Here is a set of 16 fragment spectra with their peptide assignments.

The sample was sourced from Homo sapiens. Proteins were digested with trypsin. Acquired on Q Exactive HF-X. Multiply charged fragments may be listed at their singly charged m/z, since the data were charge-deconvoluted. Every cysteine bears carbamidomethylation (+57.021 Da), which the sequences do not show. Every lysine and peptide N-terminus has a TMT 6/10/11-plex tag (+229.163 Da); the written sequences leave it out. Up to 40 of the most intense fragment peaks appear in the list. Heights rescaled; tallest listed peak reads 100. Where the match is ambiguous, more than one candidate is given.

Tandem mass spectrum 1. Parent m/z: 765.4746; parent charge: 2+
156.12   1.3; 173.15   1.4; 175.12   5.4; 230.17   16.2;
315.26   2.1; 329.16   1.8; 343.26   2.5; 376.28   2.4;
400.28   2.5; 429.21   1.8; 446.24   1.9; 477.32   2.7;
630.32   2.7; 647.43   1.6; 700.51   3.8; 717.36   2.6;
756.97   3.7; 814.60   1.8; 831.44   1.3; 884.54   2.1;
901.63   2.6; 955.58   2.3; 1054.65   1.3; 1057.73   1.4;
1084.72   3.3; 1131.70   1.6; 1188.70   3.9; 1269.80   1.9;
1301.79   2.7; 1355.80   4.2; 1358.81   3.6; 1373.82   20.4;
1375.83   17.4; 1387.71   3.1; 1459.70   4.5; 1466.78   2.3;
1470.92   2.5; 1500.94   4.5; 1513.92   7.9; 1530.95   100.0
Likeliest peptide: LKLSPSPSSR (high)
Fragment ions: 175.12 (y1), 230.17 (intact tag), 315.26 (a1), 343.26 (b1), 429.21 (y4-NH3), 446.24 (y4), 630.32 (y6), 700.51 (b2), 717.36 (y7), 1084.72 (b6)

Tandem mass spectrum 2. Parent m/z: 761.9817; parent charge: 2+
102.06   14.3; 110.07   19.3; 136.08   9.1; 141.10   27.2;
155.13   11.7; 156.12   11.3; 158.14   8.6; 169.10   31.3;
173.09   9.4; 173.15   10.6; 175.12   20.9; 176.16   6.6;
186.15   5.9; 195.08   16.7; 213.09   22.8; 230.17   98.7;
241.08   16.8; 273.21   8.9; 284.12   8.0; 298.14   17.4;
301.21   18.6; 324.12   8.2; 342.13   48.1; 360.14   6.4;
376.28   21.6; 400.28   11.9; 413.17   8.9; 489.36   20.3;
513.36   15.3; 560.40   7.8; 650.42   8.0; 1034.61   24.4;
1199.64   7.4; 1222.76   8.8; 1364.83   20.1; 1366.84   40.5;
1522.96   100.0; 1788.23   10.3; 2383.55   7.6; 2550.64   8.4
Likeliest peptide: AFGGKDIK (high)
Fragment ions: 230.17 (intact tag), 273.21 (a1), 301.21 (b1), 376.28 (y1), 489.36 (y2), 1034.61 (b6), 1222.76 (y7), 1522.96 (parent)

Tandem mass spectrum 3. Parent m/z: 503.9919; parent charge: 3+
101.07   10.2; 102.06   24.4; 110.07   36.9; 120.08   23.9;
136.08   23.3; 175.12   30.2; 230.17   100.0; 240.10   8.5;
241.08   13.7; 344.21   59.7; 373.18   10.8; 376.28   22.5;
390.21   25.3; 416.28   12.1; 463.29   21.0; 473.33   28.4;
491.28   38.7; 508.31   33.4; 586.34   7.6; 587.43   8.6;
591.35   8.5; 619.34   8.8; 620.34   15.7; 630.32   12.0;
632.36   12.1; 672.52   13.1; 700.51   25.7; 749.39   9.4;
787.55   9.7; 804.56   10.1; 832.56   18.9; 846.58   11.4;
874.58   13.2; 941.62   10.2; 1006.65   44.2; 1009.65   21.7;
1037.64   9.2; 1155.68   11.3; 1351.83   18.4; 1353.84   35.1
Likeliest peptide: KLSSYPK (very high)
Fragment ions: 136.08 (Imm-Y), 230.17 (intact tag), 376.28 (y1), 473.33 (y2), 587.43 (b1), 672.52 (a2), 700.51 (b2), 787.55 (b3), 846.58 (a4), 874.58 (b4), 1009.65 (a5), 1037.64 (b5)

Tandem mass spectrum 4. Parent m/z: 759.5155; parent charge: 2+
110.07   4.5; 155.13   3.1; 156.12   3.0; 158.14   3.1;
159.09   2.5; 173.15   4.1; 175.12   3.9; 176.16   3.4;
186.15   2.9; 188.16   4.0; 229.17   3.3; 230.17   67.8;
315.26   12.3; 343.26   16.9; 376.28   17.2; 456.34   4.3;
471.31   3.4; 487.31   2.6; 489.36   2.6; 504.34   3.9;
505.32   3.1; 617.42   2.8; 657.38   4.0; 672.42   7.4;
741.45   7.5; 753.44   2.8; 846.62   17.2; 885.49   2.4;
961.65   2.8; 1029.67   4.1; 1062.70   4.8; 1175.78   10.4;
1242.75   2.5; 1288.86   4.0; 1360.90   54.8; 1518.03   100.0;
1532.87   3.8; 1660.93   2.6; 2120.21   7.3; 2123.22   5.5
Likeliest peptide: ILTDKLK (very high)
Fragment ions: 230.17 (intact tag), 315.26 (a1), 343.26 (b1), 376.28 (y1), 456.34 (b2), 489.36 (y2), 672.42 (b4), 846.62 (y3), 961.65 (y4), 1029.67 (b5), 1062.70 (y5), 1175.78 (y6), 1518.03 (parent)

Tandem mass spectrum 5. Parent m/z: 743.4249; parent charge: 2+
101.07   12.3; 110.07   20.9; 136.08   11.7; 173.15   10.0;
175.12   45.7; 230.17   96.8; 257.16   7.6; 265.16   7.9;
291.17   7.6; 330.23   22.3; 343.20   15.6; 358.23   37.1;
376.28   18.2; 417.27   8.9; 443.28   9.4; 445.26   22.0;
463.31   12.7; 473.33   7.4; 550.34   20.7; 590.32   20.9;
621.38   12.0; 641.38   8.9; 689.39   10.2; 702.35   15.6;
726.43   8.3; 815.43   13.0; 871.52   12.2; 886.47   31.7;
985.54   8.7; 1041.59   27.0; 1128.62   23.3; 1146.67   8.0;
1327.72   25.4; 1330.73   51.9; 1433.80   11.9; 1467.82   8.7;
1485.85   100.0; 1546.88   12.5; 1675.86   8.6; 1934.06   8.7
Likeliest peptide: QSPCIAVQVVR (very high)
Fragment ions: 101.07 (Imm-Q), 175.12 (y1), 230.17 (intact tag), 257.16 (y2-NH3), 330.23 (a1), 358.23 (b1), 417.27 (a2), 445.26 (b2), 702.35 (b4), 815.43 (b5), 886.47 (b6), 985.54 (b7), 1041.59 (y9), 1128.62 (y10), 1485.85 (parent)

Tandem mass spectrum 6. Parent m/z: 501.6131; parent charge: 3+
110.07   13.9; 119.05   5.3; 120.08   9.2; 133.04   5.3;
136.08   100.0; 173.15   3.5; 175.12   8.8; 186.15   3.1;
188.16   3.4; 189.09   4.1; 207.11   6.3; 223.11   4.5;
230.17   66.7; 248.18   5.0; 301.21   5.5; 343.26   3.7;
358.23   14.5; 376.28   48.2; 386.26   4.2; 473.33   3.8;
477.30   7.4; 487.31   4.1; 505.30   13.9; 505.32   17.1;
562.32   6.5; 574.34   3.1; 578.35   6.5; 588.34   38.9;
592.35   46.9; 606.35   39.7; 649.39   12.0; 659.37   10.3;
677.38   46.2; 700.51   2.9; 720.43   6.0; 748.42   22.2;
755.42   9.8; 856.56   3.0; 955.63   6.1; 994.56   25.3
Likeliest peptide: AGFTAAYSEK (very high)
Fragment ions: 120.08 (Imm-F), 136.08 (Imm-Y), 230.17 (intact tag), 301.21 (b1), 358.23 (b2), 376.28 (y1), 477.30 (a3), 487.31 (y2-H2O), 505.30 (b3), 505.32 (y2), 574.34 (y3-H2O), 578.35 (a4), 588.34 (b4-H2O), 592.35 (y3), 606.35 (b4), 649.39 (a5), 659.37 (b5-H2O), 677.38 (b5), 720.43 (a6), 748.42 (b6), 755.42 (y4)

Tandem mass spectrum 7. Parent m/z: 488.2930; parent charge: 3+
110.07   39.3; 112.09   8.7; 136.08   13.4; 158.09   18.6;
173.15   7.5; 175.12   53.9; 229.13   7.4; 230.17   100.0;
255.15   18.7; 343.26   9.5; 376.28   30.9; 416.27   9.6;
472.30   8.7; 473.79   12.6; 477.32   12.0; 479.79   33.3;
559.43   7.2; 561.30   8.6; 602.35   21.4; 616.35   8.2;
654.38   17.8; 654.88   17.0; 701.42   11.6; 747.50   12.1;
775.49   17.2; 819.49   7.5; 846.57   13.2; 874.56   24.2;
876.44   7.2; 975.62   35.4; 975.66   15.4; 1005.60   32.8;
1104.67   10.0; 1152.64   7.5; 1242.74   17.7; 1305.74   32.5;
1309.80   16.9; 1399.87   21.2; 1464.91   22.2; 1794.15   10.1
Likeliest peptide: KGMVMVSPR (very high)
Fragment ions: 112.09 (Imm-R-NH3), 158.09 (y1-NH3), 175.12 (y1), 230.17 (intact tag), 255.15 (y2-NH3), 559.43 (a1), 747.50 (a3), 775.49 (b3), 846.57 (a4), 874.56 (b4), 876.44 (y8), 1005.60 (b5), 1104.67 (b6)

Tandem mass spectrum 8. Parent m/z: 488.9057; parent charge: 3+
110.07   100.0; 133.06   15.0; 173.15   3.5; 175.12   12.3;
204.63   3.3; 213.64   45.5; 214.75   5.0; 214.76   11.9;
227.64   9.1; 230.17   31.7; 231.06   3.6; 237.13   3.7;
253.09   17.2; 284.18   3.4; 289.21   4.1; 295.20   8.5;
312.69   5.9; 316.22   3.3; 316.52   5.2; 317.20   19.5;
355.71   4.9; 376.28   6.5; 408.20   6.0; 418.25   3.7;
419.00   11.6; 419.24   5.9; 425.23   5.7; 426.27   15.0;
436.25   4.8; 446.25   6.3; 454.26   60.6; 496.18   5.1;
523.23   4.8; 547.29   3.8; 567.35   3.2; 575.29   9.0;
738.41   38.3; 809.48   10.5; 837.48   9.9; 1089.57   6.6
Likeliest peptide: SHLGNVHDQDN (very high)
Fragment ions: 110.07 (Imm-H), 133.06 (y1), 227.64 (b2^2), 230.17 (intact tag), 231.06 (y2-NH3), 237.13 (int VH), 253.09 (int HD), 284.18 (b3^2), 289.21 (a1), 312.69 (b4^2), 317.20 (b1), 408.20 (int GNVH), 419.24 (b6^2), 426.27 (a2), 436.25 (b2-H2O), 454.26 (b2), 496.18 (int HDQD), 567.35 (b3), 738.41 (b5), 809.48 (a6), 837.48 (b6), 1089.57 (b8)

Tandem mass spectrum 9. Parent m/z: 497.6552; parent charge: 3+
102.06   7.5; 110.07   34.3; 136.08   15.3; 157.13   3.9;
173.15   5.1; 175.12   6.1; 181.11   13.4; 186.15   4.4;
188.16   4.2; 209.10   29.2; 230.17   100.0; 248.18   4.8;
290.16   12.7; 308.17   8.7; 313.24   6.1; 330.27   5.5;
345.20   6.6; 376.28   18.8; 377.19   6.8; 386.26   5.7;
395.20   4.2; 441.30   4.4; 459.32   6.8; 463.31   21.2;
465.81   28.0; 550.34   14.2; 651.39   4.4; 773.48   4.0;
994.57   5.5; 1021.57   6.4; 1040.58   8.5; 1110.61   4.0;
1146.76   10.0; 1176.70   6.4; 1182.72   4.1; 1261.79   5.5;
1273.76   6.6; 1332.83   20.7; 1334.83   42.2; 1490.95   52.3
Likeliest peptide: DAGVKVSK (high)
Fragment ions: 230.17 (intact tag), 345.20 (b1), 376.28 (y1), 463.31 (y2), 1146.76 (y7), 1490.95 (parent)

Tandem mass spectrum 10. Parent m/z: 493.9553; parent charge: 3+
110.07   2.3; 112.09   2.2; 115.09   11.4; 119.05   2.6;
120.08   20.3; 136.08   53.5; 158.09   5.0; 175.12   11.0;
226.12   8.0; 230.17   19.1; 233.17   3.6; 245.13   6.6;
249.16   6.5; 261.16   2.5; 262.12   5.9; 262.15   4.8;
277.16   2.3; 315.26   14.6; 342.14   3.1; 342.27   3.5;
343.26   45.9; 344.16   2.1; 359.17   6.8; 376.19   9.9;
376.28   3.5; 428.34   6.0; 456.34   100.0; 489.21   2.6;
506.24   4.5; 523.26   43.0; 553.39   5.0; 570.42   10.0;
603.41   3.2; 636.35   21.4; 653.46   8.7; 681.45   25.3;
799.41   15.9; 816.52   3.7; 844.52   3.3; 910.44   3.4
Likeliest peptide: ILPQYIFNSR (very high)
Fragment ions: 112.09 (Imm-R-NH3), 120.08 (Imm-F), 136.08 (Imm-Y), 158.09 (y1-NH3), 175.12 (y1), 226.12 (int PQ), 230.17 (intact tag), 233.17 (int IF-CO), 245.13 (y2-NH3), 249.16 (int YI-CO), 261.16 (int IF), 262.12 (int FN), 262.15 (y2), 277.16 (int YI), 315.26 (a1), 343.26 (b1), 359.17 (y3-NH3), 376.19 (y3), 428.34 (a2), 456.34 (b2), 506.24 (y4-NH3), 523.26 (y4), 553.39 (b3), 636.35 (y5), 653.46 (a4), 681.45 (b4), 799.41 (y6), 816.52 (a5), 844.52 (b5), 910.44 (y7-NH3)

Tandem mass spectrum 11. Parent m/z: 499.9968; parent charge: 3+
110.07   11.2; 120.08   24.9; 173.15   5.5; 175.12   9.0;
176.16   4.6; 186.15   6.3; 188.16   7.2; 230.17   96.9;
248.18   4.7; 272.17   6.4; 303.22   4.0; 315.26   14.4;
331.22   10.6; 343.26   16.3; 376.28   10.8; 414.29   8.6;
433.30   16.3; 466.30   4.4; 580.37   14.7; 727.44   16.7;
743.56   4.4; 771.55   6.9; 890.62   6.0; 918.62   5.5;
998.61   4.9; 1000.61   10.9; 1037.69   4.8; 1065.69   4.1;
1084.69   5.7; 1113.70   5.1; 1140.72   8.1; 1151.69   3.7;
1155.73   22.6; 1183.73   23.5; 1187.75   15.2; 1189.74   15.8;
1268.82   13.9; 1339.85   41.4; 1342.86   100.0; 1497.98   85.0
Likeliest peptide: IAKFFGK (very high)
Fragment ions: 120.08 (Imm-F), 230.17 (intact tag), 315.26 (a1), 343.26 (b1), 376.28 (y1), 414.29 (b2), 433.30 (y2), 580.37 (y3), 727.44 (y4), 743.56 (a3), 771.55 (b3), 890.62 (a4), 918.62 (b4), 1037.69 (a5), 1065.69 (b5), 1084.69 (y5), 1155.73 (y6), 1497.98 (parent)

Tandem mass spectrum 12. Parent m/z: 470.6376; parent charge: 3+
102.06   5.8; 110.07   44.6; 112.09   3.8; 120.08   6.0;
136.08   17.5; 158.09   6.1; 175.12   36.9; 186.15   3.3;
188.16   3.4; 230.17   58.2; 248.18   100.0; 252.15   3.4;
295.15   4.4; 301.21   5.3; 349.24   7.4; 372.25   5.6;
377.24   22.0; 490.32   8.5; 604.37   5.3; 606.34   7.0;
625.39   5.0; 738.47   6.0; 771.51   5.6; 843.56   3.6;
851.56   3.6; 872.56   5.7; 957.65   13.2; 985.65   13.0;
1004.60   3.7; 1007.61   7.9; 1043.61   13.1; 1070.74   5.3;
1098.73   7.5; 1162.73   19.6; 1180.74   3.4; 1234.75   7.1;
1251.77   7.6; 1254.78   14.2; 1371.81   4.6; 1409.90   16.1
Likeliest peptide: GKEVIIHR (very high)
Fragment ions: 102.06 (Imm-E), 110.07 (Imm-H), 112.09 (Imm-R-NH3), 158.09 (y1-NH3), 175.12 (y1), 230.17 (intact tag), 295.15 (y2-NH3), 872.56 (b4), 957.65 (a5), 985.65 (b5), 1070.74 (a6), 1098.73 (b6), 1409.90 (parent)

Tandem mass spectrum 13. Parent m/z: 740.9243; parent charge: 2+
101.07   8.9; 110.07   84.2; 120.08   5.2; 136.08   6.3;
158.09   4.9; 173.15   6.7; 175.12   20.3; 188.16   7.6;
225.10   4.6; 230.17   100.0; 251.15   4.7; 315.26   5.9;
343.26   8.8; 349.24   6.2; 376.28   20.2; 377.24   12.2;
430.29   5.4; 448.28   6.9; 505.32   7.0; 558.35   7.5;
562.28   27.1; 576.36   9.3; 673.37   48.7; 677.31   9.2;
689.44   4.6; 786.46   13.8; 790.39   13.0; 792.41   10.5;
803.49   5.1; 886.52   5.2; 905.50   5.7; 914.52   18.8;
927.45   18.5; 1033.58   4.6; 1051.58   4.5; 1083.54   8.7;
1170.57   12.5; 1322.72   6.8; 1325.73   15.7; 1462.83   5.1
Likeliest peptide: VTGTIGM(ox)AEK (high)
Fragment ions: 230.17 (intact tag), 376.28 (y1), 430.29 (b2), 505.32 (y2), 558.35 (y3-H2O), 576.36 (y3), 905.50 (b7), 1051.58 (y8)

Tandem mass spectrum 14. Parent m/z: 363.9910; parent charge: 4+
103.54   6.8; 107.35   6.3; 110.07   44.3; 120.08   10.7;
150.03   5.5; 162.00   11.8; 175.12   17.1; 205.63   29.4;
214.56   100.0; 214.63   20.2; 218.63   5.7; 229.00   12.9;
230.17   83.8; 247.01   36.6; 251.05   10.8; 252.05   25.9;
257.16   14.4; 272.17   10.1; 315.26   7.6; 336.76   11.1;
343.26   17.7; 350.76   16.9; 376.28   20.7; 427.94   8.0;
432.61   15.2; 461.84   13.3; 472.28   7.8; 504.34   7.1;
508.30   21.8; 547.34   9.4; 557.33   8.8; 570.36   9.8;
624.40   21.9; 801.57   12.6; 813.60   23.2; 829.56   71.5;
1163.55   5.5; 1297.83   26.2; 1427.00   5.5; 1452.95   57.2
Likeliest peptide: IKEVPRPR (very high)
Fragment ions: 175.12 (y1), 230.17 (intact tag), 272.17 (y2), 315.26 (a1), 343.26 (b1), 350.76 (b2^2), 504.34 (b5-H2O^2), 508.30 (y4-NH3), 547.34 (y7-NH3^2), 624.40 (y5), 801.57 (a3), 829.56 (b3), 1452.95 (parent)

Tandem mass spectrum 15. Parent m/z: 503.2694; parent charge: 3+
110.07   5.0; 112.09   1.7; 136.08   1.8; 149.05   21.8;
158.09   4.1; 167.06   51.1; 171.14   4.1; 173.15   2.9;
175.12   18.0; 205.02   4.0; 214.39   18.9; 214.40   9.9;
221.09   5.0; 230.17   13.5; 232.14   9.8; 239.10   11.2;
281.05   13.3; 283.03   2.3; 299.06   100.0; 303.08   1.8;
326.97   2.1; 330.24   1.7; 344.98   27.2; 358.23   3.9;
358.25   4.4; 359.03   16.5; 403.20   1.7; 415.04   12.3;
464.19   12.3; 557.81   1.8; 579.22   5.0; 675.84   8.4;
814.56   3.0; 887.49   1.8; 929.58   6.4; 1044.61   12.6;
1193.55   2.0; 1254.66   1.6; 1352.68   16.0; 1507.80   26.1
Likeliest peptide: QKVDDCER (very high)
Fragment ions: 112.09 (Imm-R-NH3), 158.09 (y1-NH3), 175.12 (y1), 230.17 (intact tag), 330.24 (a1), 358.23 (b1), 358.25 (b2^2), 464.19 (y3), 579.22 (y4), 814.56 (b3), 929.58 (b4), 1044.61 (b5), 1507.80 (parent)

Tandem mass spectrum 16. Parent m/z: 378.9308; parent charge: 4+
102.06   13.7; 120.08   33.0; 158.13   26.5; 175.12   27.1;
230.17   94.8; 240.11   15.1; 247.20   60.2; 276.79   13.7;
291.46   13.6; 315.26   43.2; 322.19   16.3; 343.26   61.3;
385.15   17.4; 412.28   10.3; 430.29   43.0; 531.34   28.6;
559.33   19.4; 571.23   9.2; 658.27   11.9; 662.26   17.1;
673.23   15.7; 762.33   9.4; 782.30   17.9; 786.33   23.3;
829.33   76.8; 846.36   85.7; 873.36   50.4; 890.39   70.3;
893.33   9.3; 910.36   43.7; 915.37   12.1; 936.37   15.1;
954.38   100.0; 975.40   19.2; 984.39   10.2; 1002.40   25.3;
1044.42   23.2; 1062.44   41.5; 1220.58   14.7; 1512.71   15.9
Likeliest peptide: LESENDEYER (high)
Fragment ions: 102.06 (Imm-E), 175.12 (y1), 230.17 (intact tag), 315.26 (a1), 343.26 (b1), 531.34 (a3), 559.33 (b3), 936.37 (y7-H2O), 954.38 (y7), 1512.71 (parent)